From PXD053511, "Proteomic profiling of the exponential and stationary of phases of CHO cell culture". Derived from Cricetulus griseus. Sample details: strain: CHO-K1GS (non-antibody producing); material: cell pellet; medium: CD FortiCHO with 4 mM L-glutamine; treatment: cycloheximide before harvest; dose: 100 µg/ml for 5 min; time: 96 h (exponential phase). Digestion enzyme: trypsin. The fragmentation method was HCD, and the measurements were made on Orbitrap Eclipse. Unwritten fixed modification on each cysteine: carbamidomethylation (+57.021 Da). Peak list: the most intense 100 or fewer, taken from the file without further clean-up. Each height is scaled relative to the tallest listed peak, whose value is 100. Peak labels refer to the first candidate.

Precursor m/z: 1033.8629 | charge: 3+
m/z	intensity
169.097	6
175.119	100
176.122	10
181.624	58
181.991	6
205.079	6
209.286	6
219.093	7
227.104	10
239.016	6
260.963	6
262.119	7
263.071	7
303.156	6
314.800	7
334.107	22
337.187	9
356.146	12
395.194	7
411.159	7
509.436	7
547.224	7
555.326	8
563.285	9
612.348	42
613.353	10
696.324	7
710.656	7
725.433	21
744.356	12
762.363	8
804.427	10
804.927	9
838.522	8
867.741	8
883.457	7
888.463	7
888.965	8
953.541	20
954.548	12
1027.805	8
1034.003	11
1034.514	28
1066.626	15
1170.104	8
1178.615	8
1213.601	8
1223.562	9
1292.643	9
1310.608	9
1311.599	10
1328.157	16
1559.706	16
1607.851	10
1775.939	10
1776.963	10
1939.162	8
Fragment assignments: 175.119 y1+ +R, 555.326 y5+, 612.348 y6+ +G, 725.433 y7+ +L, 838.522 y8+ +I, 953.541 y9+ +D, 1066.626 y10+ +L, 1607.851 y14+, 804.427 y14++, 1775.939 y16+ +PA, 888.463 y16++, 762.363 b7+, 744.356 b7-H2O+, 169.097 int(PA), 227.104 int(EP), 337.187 int(PAPA), 356.146 int(EPE), 395.194 int(PEPA), 563.285 int(PEPAPA), 176.122 y1+ M+1, 613.353 y6+ M+1, 804.927 y14++ M+1, 888.965 y16++ M+1, 954.548 y9+ M+1
Peptide matches: {"EFLAATEPEPAPAPAPEEWLDILGN[Ammonia-loss]GLLR": "very low"}
Measured neutral mass: 3098.567 Da